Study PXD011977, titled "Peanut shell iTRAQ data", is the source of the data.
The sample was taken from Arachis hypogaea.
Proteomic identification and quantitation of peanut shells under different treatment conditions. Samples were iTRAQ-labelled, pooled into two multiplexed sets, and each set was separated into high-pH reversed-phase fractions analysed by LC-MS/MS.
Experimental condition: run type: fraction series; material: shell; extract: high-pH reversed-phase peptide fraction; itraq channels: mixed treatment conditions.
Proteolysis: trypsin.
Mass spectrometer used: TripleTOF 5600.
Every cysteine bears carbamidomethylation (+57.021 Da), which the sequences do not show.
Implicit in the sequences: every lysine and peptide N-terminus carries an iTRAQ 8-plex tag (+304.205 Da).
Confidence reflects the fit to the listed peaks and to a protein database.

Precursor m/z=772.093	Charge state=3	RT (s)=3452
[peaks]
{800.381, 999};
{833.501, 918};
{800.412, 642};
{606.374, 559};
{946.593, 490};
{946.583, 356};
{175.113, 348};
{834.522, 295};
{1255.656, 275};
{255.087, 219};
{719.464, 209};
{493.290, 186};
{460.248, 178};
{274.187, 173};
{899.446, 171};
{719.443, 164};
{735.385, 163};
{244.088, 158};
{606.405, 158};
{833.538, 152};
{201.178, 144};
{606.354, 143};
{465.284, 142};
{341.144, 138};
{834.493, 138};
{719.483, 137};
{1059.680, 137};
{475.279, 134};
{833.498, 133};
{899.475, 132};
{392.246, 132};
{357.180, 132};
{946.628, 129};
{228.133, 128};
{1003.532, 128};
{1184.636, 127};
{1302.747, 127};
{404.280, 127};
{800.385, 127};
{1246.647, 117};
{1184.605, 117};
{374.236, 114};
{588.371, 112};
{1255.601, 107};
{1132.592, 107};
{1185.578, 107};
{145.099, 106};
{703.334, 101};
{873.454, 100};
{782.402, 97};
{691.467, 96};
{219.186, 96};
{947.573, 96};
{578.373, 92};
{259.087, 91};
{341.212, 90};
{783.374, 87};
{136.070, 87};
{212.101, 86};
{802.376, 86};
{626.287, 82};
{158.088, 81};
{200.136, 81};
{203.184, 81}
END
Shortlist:
1) STLLNLLAGDLVPNEGEVR 0.99
Formula: C94[13C]7H172N27[15N]O33
Calculated monoisotopic mass: 2313.2847 Da
Explained intensity: 35%
Protein match: ABC transporter domain-containing protein (Ahy_A01g001997, A0A445EQ51)
Species: Arachis hypogaea
Precursor neutral mass: 2313.257 Da
Order not fixed by the main ion series: G9-D10, N14-E15, G16-E17, V18-R19
Explained peaks:
y2	274.187
internal PNE	341.144
b1	392.246
y4	460.248
b2-H2O	475.279
b2	493.290
a3	578.373
b3-H2O	588.371
b3	606.374
a4	691.467
y6	703.334
b4	719.464
y7-NH3	783.374
y7	800.385
b5	833.501
y8	899.446
b6	946.583
b7	1059.680
y11	1184.605
b10	1302.747